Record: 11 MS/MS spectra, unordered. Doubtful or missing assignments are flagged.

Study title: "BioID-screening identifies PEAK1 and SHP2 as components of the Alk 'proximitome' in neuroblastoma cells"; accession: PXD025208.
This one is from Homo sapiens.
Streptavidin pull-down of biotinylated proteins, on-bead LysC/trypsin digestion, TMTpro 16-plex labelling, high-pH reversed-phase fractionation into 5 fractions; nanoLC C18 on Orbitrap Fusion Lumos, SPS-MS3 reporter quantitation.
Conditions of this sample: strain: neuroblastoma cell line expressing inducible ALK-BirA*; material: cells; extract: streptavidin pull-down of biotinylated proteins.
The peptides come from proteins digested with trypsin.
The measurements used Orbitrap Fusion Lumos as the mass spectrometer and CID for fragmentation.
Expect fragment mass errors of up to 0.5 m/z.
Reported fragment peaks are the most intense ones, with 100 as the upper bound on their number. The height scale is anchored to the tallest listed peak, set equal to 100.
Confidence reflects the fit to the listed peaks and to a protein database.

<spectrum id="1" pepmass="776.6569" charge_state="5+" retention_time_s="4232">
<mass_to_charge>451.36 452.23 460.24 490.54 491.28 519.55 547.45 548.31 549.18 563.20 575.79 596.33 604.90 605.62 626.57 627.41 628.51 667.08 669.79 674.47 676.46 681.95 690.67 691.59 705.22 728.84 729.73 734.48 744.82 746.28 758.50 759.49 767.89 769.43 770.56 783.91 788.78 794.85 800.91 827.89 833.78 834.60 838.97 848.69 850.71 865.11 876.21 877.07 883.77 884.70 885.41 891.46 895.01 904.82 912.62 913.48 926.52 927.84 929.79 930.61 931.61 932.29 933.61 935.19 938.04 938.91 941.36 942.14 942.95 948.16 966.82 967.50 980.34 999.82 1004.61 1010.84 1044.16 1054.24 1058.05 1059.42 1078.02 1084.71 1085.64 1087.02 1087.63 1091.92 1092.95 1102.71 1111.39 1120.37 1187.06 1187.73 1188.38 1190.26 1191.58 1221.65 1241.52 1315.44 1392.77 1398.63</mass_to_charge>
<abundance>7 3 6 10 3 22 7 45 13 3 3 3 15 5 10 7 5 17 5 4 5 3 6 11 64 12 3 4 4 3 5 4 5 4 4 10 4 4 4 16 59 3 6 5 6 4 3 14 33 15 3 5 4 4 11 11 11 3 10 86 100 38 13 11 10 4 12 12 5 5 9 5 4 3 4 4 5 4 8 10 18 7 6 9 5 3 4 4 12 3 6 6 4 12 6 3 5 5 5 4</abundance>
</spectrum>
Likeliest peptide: [TMTpro]-NK[TMTpro]LEDELK[TMTpro]DDAQSVETLGK[TMTpro]PK[TMTpro] via the M+1 peak
P(correct): 0.95
Theoretical neutral mass: 3877.2479 Da
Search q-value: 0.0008
Order not shown by the fragments: N1-D5, E6-D9, S13-V14, T16-L17, G18-K19
Fragment ions: [(705.22, "b10 3+"), (833.78, "b14 3+"), (548.31, "y2"), (932.29, "y12-H2O 2+"), (883.77, "y11 2+"), (519.55, "y4 2+"), (604.90, "b5 2+"), (549.18, "y2 M+1"), (941.36, "y12 2+"), (728.84, "b11 3+"), (783.91, "y9 2+"), (626.57, "y6 2+"), (451.36, "y1")]

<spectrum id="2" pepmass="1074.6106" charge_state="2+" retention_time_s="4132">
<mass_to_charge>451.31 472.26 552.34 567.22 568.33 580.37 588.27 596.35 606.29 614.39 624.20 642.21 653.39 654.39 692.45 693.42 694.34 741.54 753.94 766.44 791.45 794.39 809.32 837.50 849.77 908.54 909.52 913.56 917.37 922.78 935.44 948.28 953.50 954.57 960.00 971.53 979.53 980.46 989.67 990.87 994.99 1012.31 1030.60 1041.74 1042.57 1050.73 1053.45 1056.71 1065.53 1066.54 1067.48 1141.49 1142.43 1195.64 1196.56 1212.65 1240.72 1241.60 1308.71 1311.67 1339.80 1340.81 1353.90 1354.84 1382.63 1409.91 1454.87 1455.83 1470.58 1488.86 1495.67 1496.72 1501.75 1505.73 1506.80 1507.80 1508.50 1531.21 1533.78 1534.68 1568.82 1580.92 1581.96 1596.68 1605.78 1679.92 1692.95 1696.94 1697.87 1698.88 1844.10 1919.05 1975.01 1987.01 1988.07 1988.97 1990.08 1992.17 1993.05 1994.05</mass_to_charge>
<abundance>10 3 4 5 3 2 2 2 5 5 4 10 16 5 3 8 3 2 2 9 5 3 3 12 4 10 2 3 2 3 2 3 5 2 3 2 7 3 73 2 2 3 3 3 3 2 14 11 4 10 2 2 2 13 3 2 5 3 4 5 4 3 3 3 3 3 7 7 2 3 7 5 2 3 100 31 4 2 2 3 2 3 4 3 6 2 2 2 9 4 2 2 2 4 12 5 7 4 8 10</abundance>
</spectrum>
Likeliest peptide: GIPSTSVPTLESAAAITTK[TMTpro]
P(correct): 0.99
Theoretical neutral mass: 2147.2010 Da
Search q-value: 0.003
Order not shown by the fragments: G1-I2, P3-T5, S6-V7
Fragment ions: [(1506.80, "y12"), (989.67, "y17 2+"), (1507.80, "y12 M+1"), (653.39, "y3"), (1195.64, "y9"), (837.50, "y5"), (1066.54, "y8"), (451.31, "y1"), (642.21, "b7"), (908.54, "y6"), (1697.87, "b18"), (766.44, "y4"), (1495.67, "b16"), (979.53, "y7"), (1311.67, "b14"), (1240.72, "b13"), (654.39, "y3 M+1"), (1496.72, "b16 M+1"), (953.50, "b10"), (614.39, "a7"), (624.20, "b7-H2O"), (1308.71, "y10"), (552.34, "y2"), (1698.88, "b18 M+1"), (1241.60, "b13 M+1"), (1488.86, "y12-H2O"), (1196.56, "y9 M+1"), (1382.63, "b15"), (1409.91, "y11"), (1596.68, "b17"), (980.46, "y7 M+1"), (909.52, "y6 M+1"), (753.94, "y12 2+"), (935.44, "b10-H2O"), (1067.48, "y8 M+1"), (1692.95, "y14"), (954.57, "b10 M+1"), (1679.92, "b18-H2O")]

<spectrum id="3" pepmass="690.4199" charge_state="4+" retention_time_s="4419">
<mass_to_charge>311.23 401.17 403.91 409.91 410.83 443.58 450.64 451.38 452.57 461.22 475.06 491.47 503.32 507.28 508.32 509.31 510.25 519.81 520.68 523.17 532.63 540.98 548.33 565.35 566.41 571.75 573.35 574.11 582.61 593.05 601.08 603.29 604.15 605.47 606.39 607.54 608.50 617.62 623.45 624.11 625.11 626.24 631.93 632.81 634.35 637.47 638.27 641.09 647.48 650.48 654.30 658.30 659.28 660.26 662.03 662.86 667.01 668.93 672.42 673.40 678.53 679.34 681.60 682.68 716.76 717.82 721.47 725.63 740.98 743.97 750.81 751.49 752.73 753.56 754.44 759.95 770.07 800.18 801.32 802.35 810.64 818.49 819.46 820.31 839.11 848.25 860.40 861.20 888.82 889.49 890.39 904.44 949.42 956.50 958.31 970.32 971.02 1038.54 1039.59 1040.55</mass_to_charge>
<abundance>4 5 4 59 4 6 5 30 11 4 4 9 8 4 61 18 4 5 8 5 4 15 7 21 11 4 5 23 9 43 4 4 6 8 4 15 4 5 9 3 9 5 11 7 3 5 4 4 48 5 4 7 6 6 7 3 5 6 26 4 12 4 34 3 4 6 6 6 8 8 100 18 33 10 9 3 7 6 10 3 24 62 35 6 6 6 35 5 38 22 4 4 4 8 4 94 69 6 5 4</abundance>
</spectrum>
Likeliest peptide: [TMTpro]-VK[TMTpro]DGQLTVGLVGYPNVGK[TMTpro] via the M+2 peak
P(correct): 0.99
Theoretical neutral mass: 2755.6418 Da
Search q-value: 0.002
Order not shown by the fragments: V1-L10
Fragment ions: [(970.32, "b13 2+"), (818.49, "y5"), (508.32, "y2"), (888.82, "b12 2+"), (860.40, "b11 2+"), (819.46, "y5 M+1"), (451.38, "y1"), (810.64, "b10 2+"), (509.31, "y2 M+1"), (607.54, "y3"), (452.57, "y1 M+1"), (491.47, "y6 2+ or y2-NH3"), (1038.54, "y7"), (721.47, "y4"), (1039.59, "y7 M+1"), (608.50, "y3 M+1")]

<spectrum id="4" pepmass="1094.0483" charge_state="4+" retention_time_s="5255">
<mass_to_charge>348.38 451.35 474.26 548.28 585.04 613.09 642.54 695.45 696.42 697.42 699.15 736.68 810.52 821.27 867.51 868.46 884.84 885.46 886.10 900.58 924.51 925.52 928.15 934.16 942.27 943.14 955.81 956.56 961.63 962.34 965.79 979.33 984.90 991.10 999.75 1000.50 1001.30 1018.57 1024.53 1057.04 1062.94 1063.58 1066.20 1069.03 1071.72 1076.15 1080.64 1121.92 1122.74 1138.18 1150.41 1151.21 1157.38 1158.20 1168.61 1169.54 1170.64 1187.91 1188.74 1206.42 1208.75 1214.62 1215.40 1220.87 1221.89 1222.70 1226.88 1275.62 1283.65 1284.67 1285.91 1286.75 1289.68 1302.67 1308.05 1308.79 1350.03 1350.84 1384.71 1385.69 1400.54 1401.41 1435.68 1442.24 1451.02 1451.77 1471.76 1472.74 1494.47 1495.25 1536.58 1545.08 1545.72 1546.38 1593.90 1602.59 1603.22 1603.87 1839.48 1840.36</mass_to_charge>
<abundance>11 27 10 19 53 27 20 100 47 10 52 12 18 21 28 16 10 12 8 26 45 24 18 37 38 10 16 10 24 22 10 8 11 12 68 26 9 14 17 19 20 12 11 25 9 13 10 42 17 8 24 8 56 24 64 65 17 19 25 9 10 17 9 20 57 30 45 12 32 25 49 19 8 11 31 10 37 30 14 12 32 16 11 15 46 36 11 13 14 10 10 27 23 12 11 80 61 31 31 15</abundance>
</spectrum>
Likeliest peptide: [TMTpro]-GADPFK[TMTpro]GDPFQN[Deamidated]DPFAEQQTTSTDPFGGDPFK[TMTpro] via the M+1 peak
P(correct): 0.40
Could also be: [TMTpro]-GADPFK[TMTpro]GDPFQNDPFAEQQTTSTDPFGGDPFK[TMTpro] via the M+2 peak (0.20); [TMTpro]-GADPFK[TMTpro]GDPFQ[Deamidated]NDPFAEQQTTSTDPFGGDPFK[TMTpro] via the M+1 peak (0.15); [TMTpro]-GADPFK[TMTpro]GDPFQNDPFAEQQ[Deamidated]TTSTDPFGGDPFK[TMTpro] via the M+1 peak (0.05)
Fragment ions, assuming the first: [(695.45, "y3"), (1602.59, "b24 2+"), (1168.61, "y8"), (1221.89, "b17 2+"), (1157.38, "b16 2+"), (585.04, "y8 2+"), (699.15, "b8 2+"), (1285.91, "b18 2+"), (696.42, "y3 M+1"), (1451.02, "b21 2+"), (924.51, "y6"), (1121.92, "b15 2+"), (1350.03, "b19 2+"), (1283.65, "y9"), (1400.54, "b20 2+"), (1839.48, "b29 2+"), (867.51, "y5"), (613.09, "b6 2+"), (451.35, "y1"), (1284.67, "y9 M+1"), (925.52, "y6 M+1"), (821.27, "b10 2+"), (642.54, "y9 2+"), (548.28, "b3"), (1187.91, "y19 2+"), (810.52, "y4"), (868.46, "y5 M+1"), (1442.24, "b21-H2O 2+"), (1384.71, "y10"), (1472.74, "y11 M+1"), (1385.69, "y10 M+1"), (1546.38, "y25 2+"), (1471.76, "y11"), (1302.67, "y21 2+"), (1593.90, "b24-H2O 2+"), (348.38, "y3 2+"), (1071.72, "y7")]

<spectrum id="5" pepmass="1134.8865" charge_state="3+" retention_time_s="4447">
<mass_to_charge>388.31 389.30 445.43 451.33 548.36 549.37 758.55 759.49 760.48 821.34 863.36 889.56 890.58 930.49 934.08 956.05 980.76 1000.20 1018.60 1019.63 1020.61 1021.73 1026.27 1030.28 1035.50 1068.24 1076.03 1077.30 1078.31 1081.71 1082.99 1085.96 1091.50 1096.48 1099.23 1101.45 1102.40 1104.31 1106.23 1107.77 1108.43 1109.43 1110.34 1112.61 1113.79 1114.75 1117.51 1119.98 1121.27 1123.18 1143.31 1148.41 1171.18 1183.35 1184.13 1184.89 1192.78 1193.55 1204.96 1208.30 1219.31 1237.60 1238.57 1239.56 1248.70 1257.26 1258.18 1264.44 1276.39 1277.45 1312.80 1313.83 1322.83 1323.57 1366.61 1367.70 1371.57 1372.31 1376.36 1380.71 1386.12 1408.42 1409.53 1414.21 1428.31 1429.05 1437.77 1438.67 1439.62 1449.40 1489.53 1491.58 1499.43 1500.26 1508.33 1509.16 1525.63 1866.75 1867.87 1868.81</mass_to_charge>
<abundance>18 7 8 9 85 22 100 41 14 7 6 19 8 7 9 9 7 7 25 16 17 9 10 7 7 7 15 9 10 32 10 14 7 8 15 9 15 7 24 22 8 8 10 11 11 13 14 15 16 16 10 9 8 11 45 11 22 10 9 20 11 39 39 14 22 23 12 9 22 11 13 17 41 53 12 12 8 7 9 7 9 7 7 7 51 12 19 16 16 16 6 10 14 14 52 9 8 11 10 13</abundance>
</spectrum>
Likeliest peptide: [TMTpro]-EEEEDSTIEASDQVSDDTVEMPLPK[TMTpro] via the M+1 peak
P(correct): 0.85
Could also be: [TMTpro]-EEEEDSTIEASDQ[Deamidated]VSDDTVEMPLPK[TMTpro] (0.05)
Theoretical neutral mass: 3400.6213 Da
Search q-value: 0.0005
Order not shown by the fragments: E1-E4, D5-I8, S11-V14, S15-T18
Fragment ions, assuming the first: [(758.55, "y4"), (548.36, "y2"), (759.49, "y4 M+1"), (1322.83, "b21 2+"), (1237.60, "b8"), (1018.60, "y6"), (1257.26, "b20 2+"), (549.37, "y2 M+1"), (1192.78, "b19 2+"), (889.56, "y5"), (1437.77, "b10"), (1019.63, "y6 M+1"), (1438.67, "b10 M+1"), (1367.70, "b9 M+1"), (1366.61, "b9"), (1866.75, "b14"), (1082.99, "y17 2+"), (1143.31, "b18 2+"), (1867.87, "b14 M+1"), (934.08, "b14 2+"), (451.33, "y1"), (445.43, "y5 2+"), (890.58, "y5 M+1"), (1371.57, "b22 2+"), (1096.48, "a7"), (930.49, "y14-H2O 2+"), (821.34, "b4")]

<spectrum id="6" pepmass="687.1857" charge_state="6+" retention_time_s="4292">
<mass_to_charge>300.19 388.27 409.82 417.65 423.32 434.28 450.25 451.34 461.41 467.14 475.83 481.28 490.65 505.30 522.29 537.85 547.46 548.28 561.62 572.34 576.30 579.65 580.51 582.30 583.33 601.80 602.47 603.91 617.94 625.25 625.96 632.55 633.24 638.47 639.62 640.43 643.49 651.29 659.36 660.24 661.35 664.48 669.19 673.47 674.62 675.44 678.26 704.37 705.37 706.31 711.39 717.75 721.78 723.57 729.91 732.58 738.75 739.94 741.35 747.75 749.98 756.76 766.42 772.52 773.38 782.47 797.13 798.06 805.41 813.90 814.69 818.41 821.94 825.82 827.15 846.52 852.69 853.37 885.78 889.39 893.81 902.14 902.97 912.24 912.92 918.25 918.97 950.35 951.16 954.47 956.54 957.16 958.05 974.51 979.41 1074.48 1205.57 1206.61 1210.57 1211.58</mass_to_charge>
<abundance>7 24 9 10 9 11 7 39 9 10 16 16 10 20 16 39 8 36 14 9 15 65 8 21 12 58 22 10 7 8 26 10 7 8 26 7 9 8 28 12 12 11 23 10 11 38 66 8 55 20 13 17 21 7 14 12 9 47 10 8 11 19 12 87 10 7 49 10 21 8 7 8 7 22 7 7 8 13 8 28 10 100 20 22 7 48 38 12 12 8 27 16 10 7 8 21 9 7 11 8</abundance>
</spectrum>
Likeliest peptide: [TMTpro]-EAAELK[TMTpro]DPTDHYHAQPLEDNLFEWHFTVR via the M+1 peak
P(correct): 0.98
Theoretical neutral mass: 4116.0627 Da
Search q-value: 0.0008
Order not shown by the fragments: P8-T9, D10-Q15, P16-L17, E18-N20, L21-F22, E23-W24, F26-R29
Fragment ions: [(902.14, "y14 2+"), (772.52, "b15 3+"), (601.80, "y14 3+"), (705.37, "b4"), (797.13, "y12 2+"), (918.25, "y22 3+"), (548.28, "a3"), (659.36, "y5"), (625.96, "b6 2+"), (505.30, "b2"), (706.31, "b4 M+1"), (522.29, "y4"), (576.30, "b3"), (660.24, "y5 M+1"), (434.28, "b1"), (818.41, "b5"), (974.51, "y7"), (617.94, "y9 2+"), (782.47, "b9 2+")]

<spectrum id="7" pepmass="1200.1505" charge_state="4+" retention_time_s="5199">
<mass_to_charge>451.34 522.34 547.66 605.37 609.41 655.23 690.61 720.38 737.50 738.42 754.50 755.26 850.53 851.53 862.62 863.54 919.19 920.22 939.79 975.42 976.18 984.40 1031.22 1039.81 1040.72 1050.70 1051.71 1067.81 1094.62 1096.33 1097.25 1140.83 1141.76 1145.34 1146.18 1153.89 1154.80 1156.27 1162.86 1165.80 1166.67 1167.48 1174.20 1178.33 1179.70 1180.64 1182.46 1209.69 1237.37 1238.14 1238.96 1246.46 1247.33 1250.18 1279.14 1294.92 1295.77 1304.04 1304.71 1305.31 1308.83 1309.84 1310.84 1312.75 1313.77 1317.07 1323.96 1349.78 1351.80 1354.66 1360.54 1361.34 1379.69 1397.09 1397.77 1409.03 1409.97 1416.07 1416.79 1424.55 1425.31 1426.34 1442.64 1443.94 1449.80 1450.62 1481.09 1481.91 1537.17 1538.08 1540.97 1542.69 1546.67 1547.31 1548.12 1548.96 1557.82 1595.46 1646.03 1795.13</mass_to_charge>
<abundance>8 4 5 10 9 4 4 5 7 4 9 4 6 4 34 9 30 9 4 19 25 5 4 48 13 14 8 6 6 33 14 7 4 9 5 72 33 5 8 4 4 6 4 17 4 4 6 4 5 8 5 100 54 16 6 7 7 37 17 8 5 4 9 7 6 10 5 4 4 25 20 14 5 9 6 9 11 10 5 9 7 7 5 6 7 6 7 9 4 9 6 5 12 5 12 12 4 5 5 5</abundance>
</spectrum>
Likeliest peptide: [TMTpro]-NQK[TMTpro]DDVAQTDLLQIDPNFGSK[TMTpro]EDFDSLLQSAK[TMTpro] via the M+1 peak
P(correct): 0.70
Could also be: [TMTpro]-NQK[TMTpro]DDVAQTDLLQIDPN[Deamidated]FGSK[TMTpro]EDFDSLLQSAK[TMTpro] (0.10); [TMTpro]-NQK[TMTpro]DDVAQTDLLQIDPNFGSK[TMTpro]EDFDSLLQ[Deamidated]SAK[TMTpro] (0.05)
Fragment ions, assuming the first: [(1246.46, "y17 2+"), (1153.89, "b15 2+"), (1039.81, "b13 2+"), (1304.04, "y18 2+"), (862.62, "b10 2+"), (1096.33, "b14 2+"), (919.19, "b11 2+"), (1360.54, "y19 2+"), (975.42, "b12 2+"), (1050.70, "y7"), (605.37, "b5 2+"), (1424.55, "y20 2+"), (754.50, "b8 2+"), (1397.09, "b29 3+"), (609.41, "y3"), (451.34, "y1"), (1051.71, "y7 M+1"), (1312.75, "y9"), (737.50, "y4"), (1481.09, "y21 2+"), (850.53, "y5"), (1313.77, "y9 M+1"), (1094.62, "b4"), (1308.83, "b6"), (1379.69, "b7"), (720.38, "y4-NH3"), (522.34, "y2"), (851.53, "y5 M+1"), (1309.84, "b6 M+1"), (1165.80, "y8"), (1209.69, "b5"), (738.42, "y4 M+1")]

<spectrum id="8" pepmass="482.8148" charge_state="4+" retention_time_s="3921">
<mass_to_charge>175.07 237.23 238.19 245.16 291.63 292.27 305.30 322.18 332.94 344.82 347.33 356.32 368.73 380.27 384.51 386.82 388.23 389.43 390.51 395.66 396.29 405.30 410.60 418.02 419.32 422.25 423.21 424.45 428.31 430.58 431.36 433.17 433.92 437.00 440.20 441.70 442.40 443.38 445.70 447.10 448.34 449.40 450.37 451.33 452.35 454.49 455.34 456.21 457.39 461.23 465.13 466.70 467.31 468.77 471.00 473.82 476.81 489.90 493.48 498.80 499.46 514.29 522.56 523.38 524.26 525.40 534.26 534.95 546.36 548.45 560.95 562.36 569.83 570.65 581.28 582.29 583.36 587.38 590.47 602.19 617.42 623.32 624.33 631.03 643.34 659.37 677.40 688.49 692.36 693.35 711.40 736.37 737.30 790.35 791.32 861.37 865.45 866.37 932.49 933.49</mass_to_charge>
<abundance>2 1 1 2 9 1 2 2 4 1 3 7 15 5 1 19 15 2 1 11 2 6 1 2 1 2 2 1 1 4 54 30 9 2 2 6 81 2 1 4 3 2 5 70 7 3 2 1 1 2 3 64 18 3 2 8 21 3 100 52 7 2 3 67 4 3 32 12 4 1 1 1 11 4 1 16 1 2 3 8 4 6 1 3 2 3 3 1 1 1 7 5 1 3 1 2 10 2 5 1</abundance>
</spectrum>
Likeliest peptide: [TMTpro]-N[Deamidated]GLSLAALK[TMTpro]K[TMTpro]
P(correct): 0.90
Theoretical neutral mass: 1927.2288 Da
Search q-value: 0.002
Order not shown by the fragments: N1-L3
Fragment ions: [(442.40, "y2 2+"), (451.33, "y1"), (523.38, "b8 2+"), (466.70, "b7 2+"), (431.36, "b6 2+"), (498.80, "y3 2+"), (534.26, "y4 2+"), (433.17, "y1-H2O"), (386.82, "b5-H2O 2+"), (395.66, "b5 2+"), (569.83, "y5 2+"), (452.35, "y1 M+1"), (932.49, "b7"), (790.35, "b5"), (659.37, "b4-H2O"), (590.47, "b3"), (677.40, "b4"), (933.49, "b7 M+1"), (791.32, "b5 M+1")]

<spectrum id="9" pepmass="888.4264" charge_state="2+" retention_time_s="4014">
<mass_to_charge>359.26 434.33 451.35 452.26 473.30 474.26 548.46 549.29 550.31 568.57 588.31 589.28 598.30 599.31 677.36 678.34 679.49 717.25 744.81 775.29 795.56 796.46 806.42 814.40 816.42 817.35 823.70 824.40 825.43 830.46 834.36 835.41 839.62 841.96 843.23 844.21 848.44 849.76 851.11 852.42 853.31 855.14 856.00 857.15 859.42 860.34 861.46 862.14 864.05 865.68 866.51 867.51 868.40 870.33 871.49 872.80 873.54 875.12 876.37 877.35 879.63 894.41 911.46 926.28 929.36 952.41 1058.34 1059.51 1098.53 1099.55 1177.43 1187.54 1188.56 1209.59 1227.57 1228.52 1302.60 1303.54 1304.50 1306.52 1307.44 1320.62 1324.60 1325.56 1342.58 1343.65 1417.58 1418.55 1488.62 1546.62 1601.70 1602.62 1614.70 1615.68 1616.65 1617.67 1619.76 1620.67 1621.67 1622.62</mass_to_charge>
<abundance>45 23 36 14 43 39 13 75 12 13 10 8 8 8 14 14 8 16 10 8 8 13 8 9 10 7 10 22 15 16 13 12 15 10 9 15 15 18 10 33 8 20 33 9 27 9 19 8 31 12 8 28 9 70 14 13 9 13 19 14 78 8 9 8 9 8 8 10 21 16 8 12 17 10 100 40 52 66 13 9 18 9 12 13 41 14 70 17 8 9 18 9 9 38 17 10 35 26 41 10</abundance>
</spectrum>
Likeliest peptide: [TMTpro]-ENEFSFEDN[Deamidated]AIR
P(correct): 0.85
Could also be: [TMTpro]-EN[Deamidated]EFSFEDNAIR (0.10)
Theoretical neutral mass: 1774.8334 Da
Order not shown by the fragments: F6-E7
Fragment ions, assuming the first: [(879.63, "p-H2O 2+"), (1417.58, "b9"), (1302.60, "b8"), (359.26, "y3"), (1342.58, "y11"), (1228.52, "y10"), (474.26, "y4"), (434.33, "b1"), (824.40, "b4"), (1601.70, "b11"), (1418.55, "b9 M+1"), (677.36, "b3"), (1343.65, "y11 M+1"), (796.46, "a4"), (1325.56, "y11-NH3"), (1187.54, "b7"), (1324.60, "y11-H2O"), (1602.62, "b11 M+1"), (911.46, "b5"), (1488.62, "b10"), (806.42, "b4-H2O"), (952.41, "y8"), (589.28, "y5"), (894.41, "b5-NH3")]

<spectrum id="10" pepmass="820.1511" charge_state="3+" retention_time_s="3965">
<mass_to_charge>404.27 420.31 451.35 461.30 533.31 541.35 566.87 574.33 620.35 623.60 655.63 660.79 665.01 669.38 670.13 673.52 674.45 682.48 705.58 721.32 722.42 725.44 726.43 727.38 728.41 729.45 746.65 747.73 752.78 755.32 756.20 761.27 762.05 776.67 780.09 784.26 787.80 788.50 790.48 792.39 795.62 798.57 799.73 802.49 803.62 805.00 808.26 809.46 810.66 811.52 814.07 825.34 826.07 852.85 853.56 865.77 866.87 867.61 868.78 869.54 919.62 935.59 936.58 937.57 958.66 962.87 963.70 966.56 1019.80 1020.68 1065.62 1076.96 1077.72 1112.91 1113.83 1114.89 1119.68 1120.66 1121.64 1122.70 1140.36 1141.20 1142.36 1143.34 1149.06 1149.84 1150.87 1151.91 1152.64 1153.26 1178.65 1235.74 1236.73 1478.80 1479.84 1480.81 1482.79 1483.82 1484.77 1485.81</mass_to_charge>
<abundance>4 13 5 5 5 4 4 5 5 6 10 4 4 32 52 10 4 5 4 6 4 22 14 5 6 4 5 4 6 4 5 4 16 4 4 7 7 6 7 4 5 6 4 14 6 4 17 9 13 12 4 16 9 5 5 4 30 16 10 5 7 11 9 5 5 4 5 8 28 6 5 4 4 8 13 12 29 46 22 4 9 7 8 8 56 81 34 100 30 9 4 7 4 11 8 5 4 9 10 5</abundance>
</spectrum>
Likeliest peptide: [TMTpro]-DLSTSPK[TMTpro]PSPIPSPVLGR via the M+2 peak
P(correct): 0.99
Theoretical neutral mass: 2455.4296 Da
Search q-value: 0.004
Order not shown by the fragments: P8-S9, P10-I11, P12-S13, P14-R18
Fragment ions: [(669.38, "b7 2+"), (866.87, "b11 2+"), (1119.68, "y11"), (725.44, "y7"), (825.34, "y13 2+"), (420.31, "b1"), (935.59, "y9"), (790.48, "b5-H2O"), (721.32, "b4"), (533.31, "b2"), (958.66, "b13 2+"), (620.35, "b3"), (541.35, "y5"), (722.42, "b4 M+1"), (776.67, "y12 2+")]

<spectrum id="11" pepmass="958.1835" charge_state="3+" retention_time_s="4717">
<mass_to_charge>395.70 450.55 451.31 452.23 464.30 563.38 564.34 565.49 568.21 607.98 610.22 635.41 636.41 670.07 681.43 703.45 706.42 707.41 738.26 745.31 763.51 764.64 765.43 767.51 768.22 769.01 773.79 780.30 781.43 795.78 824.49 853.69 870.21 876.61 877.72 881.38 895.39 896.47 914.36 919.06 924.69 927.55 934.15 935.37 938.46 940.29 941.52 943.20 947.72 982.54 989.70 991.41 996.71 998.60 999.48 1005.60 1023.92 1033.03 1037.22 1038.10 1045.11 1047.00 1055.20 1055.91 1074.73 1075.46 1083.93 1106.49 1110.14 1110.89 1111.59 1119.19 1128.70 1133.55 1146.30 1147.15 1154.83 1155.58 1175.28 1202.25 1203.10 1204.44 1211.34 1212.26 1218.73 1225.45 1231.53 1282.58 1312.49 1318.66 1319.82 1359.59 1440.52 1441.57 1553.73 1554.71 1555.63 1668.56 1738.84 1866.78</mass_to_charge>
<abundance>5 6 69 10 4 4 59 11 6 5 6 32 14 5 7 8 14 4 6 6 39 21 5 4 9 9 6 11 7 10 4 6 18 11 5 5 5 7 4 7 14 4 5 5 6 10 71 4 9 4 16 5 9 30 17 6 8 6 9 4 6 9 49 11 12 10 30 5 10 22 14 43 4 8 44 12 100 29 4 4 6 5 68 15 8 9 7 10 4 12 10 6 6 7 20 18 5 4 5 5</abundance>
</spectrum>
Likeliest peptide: [TMTpro]-AFSAVDTDGNGTINAQELGAALK[TMTpro] via the M+1 peak
P(correct): 0.98
Theoretical neutral mass: 2870.5271 Da
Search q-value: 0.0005
Order not shown by the fragments: A1-F2, G9-N10, G11-I13, N14-A15
Fragment ions: [(1154.83, "b21 2+"), (451.31, "y1"), (1211.34, "b22 2+"), (564.34, "y2"), (1055.20, "b18 2+"), (1119.19, "b20 2+"), (763.51, "y5"), (635.41, "y3"), (1083.93, "b19 2+"), (998.60, "b17 2+"), (764.64, "y5 M+1"), (1553.73, "b13"), (1554.71, "b13 M+1"), (870.21, "b15 2+"), (706.42, "y4"), (636.41, "y3 M+1"), (1111.59, "b8"), (1074.73, "b19-H2O 2+"), (1318.66, "y10"), (780.30, "b5"), (565.49, "y2 M+1"), (876.61, "y6"), (1110.14, "b20-H2O 2+"), (1282.58, "b10"), (452.23, "y1 M+1"), (795.78, "y13 2+"), (1319.82, "y10 M+1"), (1047.00, "y18 2+"), (1133.55, "y8"), (781.43, "b5 M+1"), (681.43, "b4"), (938.46, "y16 2+"), (610.22, "b3"), (1005.60, "y7"), (895.39, "b6"), (1738.84, "b15"), (877.72, "y6 M+1"), (1866.78, "b16"), (934.15, "b16 2+"), (1202.25, "b22-H2O 2+"), (1175.28, "y21 2+")]